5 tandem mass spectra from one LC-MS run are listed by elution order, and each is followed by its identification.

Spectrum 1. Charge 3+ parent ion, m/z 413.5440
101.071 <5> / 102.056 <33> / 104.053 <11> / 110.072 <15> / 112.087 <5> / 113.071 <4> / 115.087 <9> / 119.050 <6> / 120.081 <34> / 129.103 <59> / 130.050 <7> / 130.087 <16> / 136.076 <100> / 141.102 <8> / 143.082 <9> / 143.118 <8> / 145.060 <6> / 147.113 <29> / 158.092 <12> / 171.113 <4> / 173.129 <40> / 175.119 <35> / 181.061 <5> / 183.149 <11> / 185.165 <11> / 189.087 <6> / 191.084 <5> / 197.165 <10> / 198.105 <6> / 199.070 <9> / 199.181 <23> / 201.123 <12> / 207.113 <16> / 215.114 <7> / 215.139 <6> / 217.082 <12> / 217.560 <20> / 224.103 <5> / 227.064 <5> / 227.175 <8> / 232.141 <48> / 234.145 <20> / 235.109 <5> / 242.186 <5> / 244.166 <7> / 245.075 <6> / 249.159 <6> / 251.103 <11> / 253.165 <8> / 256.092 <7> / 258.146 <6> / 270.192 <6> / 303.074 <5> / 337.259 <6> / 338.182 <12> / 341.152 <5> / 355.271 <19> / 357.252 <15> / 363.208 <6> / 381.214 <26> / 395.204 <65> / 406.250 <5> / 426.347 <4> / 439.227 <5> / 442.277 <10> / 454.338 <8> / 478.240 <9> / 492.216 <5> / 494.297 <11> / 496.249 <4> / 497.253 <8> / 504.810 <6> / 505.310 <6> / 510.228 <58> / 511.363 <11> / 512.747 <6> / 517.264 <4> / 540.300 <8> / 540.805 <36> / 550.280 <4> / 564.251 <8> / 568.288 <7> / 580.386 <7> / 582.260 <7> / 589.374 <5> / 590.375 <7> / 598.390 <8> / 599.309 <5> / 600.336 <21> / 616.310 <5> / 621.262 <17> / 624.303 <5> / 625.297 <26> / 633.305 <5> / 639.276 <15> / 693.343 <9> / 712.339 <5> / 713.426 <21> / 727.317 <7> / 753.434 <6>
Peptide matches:
1) GGHAGTTYIFSK - 0.90
Annotation: 147.11 is y1, 234.15 is y2, 381.21 is y3, 494.30 is y4, 582.26 is b7, 129.10 is y1-18, 130.09 is y1-17, 564.25 is b7-18, 727.32 is b8-18, 110.07 is imm. H, 120.08 is imm. F, 136.08 is imm. Y
Further peaks fit a co-eluting peptide: KLLVGSEDYGR [z=3] - 175.12 is y1, 232.14 is y2, 242.19 is b2, 355.27 is b3, 395.20 is y3, 454.34 is b4, 510.23 is y4, 511.36 is b5, 598.39 is b6, 639.28 is y5

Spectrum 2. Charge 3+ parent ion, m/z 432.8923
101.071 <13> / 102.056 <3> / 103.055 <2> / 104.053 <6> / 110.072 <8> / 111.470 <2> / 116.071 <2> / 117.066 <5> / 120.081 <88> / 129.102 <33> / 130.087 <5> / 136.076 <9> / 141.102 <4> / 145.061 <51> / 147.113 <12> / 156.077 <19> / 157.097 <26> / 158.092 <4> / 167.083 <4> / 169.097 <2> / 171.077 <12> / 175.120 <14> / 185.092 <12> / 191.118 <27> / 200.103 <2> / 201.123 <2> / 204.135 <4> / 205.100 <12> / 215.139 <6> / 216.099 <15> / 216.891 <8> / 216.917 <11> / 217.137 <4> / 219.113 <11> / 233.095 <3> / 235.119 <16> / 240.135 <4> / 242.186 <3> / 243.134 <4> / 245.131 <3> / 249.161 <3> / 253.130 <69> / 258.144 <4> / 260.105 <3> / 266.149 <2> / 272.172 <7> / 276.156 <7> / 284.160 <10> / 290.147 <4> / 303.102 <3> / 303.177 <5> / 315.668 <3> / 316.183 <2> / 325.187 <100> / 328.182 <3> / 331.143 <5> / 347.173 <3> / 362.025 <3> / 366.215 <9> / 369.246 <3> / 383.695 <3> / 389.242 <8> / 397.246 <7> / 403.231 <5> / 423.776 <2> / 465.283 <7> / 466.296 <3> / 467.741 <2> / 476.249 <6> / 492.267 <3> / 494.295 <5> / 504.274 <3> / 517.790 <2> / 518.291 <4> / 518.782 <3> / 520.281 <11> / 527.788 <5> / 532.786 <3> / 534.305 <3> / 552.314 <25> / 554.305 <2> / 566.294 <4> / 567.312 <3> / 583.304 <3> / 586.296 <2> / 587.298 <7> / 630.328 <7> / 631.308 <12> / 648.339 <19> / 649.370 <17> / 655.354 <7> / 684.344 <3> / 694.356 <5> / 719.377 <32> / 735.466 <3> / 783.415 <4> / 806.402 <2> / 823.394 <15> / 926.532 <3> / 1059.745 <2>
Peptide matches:
1) TMLKEQYIDR - 0.90
Annotation: 175.12 is y1, 290.15 is y2, 403.23 is y3, 566.29 is y4, 694.36 is y5, 823.39 is y6, 476.25 is y7(2+), 532.79 is y8(2+), 233.10 is b2, 504.27 is b8(2+), 158.09 is y1-17, 467.74 is y7-17(2+), 586.30 is b5-17, 205.10 is a2, 101.07 is imm. Q, 102.06 is imm. E, 104.05 is imm. M, 136.08 is imm. Y
Further peaks fit a co-eluting peptide: FAQMLEK [z=2] - 147.11 is y1, 219.11 is b2, 276.16 is y2, 347.17 is b3, 389.24 is y3, 520.28 is y4, 648.34 is y5, 719.38 is y6

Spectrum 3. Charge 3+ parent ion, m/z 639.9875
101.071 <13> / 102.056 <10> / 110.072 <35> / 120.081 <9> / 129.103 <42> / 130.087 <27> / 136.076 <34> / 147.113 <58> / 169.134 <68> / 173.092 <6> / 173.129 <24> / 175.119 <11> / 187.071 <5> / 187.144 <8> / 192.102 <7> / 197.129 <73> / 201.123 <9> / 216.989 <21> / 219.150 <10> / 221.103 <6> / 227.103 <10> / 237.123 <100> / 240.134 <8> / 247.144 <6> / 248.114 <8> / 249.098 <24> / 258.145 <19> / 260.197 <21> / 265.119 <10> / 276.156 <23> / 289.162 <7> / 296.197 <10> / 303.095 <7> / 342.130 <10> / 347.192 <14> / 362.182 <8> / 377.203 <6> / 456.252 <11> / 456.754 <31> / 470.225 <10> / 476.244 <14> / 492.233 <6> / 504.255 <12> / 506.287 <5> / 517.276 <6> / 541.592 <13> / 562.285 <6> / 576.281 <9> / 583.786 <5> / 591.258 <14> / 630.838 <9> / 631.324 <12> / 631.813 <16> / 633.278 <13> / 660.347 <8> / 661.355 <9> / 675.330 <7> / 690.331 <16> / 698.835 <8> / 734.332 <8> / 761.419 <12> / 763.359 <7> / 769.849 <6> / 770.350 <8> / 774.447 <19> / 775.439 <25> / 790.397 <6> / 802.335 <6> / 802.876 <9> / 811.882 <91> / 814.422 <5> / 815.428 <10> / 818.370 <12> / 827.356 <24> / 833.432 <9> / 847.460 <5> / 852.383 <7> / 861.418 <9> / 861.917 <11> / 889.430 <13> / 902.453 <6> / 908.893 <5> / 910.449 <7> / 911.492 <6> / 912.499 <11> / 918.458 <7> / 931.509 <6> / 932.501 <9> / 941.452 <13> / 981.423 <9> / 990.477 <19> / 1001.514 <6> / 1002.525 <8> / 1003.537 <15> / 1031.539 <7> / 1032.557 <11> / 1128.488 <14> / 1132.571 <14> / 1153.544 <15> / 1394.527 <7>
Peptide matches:
1) VPVPEDKYTAQVDAEEK - 0.99
Annotation: 147.11 is y1, 276.16 is y2, 591.26 is y5, 690.33 is y6, 889.43 is y8, 990.48 is y9, 1153.54 is y10, 698.84 is y12(2+), 763.36 is y13(2+), 811.88 is y14(2+), 541.59 is y14(3+), 861.42 is y15(2+), 197.13 is b2, 296.20 is b3, 129.10 is y1-18, 130.09 is y1-17, 258.15 is y2-18, 802.88 is y14-18(2+), 169.13 is a2, 342.13 is internal-PED, 470.23 is internal-PEDK, 734.33 is internal-PEDKYT, 101.07 is imm. Q, 102.06 is imm. E, 136.08 is imm. Y, 861.92 is y15(2+) isotope

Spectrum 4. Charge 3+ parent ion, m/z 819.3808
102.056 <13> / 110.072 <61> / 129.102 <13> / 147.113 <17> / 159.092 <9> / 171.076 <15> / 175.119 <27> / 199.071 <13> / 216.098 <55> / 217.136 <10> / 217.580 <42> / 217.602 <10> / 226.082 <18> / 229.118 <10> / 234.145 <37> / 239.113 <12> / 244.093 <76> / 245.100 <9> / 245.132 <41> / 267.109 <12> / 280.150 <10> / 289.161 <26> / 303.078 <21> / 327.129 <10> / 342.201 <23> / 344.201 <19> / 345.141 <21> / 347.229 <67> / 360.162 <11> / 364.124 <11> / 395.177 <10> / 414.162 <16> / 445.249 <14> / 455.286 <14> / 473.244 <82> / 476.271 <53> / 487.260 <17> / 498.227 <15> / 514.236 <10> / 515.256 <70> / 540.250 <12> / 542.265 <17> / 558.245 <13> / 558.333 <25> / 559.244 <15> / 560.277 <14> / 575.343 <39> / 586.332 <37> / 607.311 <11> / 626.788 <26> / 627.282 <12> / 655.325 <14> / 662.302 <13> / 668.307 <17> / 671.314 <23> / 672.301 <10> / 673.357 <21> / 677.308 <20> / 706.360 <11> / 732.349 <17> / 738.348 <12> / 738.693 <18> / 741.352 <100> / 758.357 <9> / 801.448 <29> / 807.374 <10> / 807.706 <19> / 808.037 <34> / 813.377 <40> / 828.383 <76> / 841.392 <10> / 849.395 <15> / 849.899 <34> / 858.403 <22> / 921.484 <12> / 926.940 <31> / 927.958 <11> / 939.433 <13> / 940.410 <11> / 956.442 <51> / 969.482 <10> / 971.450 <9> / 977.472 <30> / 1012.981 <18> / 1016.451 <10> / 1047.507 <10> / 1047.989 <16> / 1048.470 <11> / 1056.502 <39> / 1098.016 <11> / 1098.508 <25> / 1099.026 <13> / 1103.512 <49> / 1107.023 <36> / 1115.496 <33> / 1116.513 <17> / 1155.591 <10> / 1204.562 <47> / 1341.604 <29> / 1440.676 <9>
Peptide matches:
1) NETSATHQFVHTFQSPEPENR - 0.99
Annotation: 175.12 is y1, 289.16 is y2, 515.26 is y4, 741.35 is y6, 828.38 is y7, 956.44 is y8, 1103.51 is y9, 1204.56 is y10, 1341.60 is y11, 671.31 is y11(2+), 1440.68 is y12, 926.94 is y15(2+), 977.47 is y16(2+), 1012.98 is y17(2+), 1056.50 is y18(2+), 1107.02 is y19(2+), 738.35 is y19(3+), 244.09 is b2, 345.14 is b3, 1016.45 is b9, 626.79 is b11(2+), 677.31 is b12(2+), 858.40 is b15(2+), 971.45 is b17(2+), 498.23 is y4-17, 627.28 is y5-17, 662.30 is y11-18(2+), 849.90 is y14-17(2+), 1047.51 is y18-18(2+), 1047.99 is y18-17(2+), 1098.02 is y19-18(2+), 1098.51 is y19-17(2+), 226.08 is b2-18, 327.13 is b3-18, 414.16 is b4-18, 668.31 is b12-18(2+), 849.40 is b15-18(2+), 216.10 is a2, 813.38 is parent-18(3+), 239.11 is internal-TH, 102.06 is imm. E, 110.07 is imm. H

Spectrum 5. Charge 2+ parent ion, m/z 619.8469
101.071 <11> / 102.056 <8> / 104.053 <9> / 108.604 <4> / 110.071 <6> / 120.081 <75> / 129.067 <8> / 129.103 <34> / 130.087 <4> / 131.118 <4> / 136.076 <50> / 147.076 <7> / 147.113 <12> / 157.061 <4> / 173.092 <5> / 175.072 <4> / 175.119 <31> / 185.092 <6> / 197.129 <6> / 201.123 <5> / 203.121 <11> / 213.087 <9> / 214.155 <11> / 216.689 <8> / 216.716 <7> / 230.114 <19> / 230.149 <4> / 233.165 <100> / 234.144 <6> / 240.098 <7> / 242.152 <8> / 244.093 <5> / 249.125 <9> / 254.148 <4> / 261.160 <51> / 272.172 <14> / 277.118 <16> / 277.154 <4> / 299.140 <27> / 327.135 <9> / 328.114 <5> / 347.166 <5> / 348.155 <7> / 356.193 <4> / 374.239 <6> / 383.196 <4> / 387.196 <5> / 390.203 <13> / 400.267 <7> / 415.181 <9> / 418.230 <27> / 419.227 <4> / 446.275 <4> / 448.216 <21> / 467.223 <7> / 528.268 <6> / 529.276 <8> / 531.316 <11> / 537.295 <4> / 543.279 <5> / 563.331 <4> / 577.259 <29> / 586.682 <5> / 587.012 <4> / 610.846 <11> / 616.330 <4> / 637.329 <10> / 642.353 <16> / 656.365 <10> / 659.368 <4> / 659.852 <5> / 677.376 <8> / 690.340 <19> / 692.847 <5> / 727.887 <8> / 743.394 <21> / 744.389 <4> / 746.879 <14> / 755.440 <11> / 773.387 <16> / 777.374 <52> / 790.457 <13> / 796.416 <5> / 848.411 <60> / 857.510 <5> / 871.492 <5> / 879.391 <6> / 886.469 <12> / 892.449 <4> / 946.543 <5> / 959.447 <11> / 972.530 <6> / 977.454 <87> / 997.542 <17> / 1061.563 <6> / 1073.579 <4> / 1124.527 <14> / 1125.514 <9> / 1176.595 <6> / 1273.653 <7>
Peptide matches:
1) QLGGQLIQEPR - 0.90
Annotation: 175.12 is y1, 272.17 is y2, 529.28 is y4, 642.35 is y5, 755.44 is y6, 997.54 is y9, 242.15 is b2, 356.19 is b4, 467.22 is b5-17, 101.07 is a1, 214.16 is a2, 610.85 is parent-18(2+), 102.06 is imm. E
Further peaks fit a co-eluting peptide: LFEASIETGDR [z=2] - 261.16 is b2, 347.17 is y3, 390.20 is b3, 448.22 is y4, 577.26 is y5, 690.34 is y6, 777.37 is y7, 848.41 is y8, 977.45 is y9, 1124.53 is y10

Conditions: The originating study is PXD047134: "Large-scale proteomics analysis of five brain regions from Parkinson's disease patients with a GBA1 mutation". Derived from Homo sapiens. The peptides come from proteins digested with trypsin. Note that the data were acquired on Q Exactive HF with HCD fragmentation.